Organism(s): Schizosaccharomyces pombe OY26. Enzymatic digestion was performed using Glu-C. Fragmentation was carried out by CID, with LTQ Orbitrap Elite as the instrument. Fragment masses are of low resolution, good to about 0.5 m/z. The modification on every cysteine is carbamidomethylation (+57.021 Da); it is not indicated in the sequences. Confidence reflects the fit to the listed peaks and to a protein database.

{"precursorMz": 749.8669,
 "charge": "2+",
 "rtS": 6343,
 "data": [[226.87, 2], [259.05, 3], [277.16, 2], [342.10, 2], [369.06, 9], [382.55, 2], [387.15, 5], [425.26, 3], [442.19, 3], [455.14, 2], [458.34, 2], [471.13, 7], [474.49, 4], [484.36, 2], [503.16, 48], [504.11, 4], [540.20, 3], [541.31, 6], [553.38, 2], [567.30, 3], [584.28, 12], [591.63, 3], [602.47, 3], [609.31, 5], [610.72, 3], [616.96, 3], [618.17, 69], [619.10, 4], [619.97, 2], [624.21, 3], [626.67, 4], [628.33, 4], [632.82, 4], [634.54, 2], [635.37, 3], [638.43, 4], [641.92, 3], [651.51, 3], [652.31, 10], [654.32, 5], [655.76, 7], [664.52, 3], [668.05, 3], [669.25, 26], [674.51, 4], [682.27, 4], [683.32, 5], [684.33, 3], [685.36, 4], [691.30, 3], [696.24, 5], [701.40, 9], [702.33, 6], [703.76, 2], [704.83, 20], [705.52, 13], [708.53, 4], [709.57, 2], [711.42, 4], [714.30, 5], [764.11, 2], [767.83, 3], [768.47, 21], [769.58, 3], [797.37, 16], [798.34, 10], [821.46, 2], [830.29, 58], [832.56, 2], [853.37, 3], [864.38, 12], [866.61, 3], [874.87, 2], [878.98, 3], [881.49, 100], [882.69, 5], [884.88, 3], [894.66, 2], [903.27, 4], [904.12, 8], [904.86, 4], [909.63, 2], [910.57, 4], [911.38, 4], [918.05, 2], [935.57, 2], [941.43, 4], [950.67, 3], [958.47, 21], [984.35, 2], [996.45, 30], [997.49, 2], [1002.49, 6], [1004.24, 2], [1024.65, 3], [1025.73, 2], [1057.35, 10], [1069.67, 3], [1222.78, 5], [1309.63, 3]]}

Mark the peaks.
mz,ion
277.16,y2+
503.16,y4+
618.17,y5+
830.29,y7+
958.47,y8+
1057.35,y9+
442.19,b4+
541.31,b5+
669.25,b6+
768.47,b7+
881.49,b8+
996.45,b9+
259.05,y2-H2O+
425.26,b4-NH3+
652.31,b6-NH3+
864.38,b8-NH3+
504.11,y4+ isotope
619.10,y5+ isotope
769.58,b7+ isotope
997.49,b9+ isotope

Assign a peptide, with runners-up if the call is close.
VENVVQVLDPEEE, almost certain, 99%